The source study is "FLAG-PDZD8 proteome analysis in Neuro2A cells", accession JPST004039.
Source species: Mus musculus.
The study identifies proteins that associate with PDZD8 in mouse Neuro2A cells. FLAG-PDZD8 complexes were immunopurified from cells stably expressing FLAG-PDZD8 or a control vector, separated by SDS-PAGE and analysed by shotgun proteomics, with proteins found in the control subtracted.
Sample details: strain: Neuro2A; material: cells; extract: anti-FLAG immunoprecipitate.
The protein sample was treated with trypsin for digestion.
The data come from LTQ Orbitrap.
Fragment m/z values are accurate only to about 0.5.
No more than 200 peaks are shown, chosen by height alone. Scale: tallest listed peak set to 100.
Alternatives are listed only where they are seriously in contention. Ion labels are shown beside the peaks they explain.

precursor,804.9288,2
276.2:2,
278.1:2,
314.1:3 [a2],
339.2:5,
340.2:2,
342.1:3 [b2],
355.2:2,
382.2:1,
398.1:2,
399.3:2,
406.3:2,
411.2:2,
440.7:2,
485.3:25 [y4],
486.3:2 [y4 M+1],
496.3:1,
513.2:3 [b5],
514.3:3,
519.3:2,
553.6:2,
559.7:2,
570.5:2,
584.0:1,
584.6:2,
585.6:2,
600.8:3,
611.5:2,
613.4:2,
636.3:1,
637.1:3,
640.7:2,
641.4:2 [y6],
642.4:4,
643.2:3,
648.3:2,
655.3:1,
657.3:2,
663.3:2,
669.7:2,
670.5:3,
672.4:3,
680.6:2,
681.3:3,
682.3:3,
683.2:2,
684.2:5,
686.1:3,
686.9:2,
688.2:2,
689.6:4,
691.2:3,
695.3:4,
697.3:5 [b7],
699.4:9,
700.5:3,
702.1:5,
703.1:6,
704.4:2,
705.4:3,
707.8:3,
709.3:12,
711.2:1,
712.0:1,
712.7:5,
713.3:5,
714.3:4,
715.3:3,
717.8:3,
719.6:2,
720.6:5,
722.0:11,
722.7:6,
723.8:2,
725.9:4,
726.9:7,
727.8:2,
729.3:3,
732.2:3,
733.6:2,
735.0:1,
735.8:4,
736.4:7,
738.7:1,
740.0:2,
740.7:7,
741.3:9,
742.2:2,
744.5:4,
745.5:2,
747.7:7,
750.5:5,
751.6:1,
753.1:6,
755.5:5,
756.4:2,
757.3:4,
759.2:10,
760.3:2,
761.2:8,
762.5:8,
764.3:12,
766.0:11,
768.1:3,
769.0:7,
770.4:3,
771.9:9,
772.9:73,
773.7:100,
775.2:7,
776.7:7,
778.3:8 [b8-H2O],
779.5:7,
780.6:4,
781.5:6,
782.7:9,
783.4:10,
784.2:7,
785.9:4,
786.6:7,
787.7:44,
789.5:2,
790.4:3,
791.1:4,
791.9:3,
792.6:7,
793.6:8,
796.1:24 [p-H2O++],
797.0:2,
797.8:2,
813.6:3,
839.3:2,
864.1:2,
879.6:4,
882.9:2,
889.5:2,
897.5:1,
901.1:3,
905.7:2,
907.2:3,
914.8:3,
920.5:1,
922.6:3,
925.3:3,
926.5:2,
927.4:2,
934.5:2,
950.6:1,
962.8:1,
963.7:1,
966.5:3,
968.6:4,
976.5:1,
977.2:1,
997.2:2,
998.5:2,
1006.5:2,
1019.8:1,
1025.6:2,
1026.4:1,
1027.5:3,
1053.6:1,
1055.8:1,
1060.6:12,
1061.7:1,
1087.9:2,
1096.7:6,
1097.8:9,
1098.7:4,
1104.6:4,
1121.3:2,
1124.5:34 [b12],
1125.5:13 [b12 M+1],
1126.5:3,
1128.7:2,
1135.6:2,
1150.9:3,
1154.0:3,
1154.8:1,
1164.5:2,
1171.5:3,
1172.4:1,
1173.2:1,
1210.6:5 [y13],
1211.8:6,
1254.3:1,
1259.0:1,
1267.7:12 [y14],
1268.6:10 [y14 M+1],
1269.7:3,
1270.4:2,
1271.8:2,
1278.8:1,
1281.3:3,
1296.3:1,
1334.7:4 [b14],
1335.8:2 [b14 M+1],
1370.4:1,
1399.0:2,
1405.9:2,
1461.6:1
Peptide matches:
1. [Carbamidomethyl]-M[Oxidation]HGGGPSVTAGVPLKK (favoured)
2. M[Oxidation]H[Carbamidomethyl]GGGPSVTAGVPLKK (outside chance)
From protein: Monofunctional C1-tetrahydrofolate synthase, mitochondrial (Mthfd1l, Q3V3R1) | Species: Mus musculus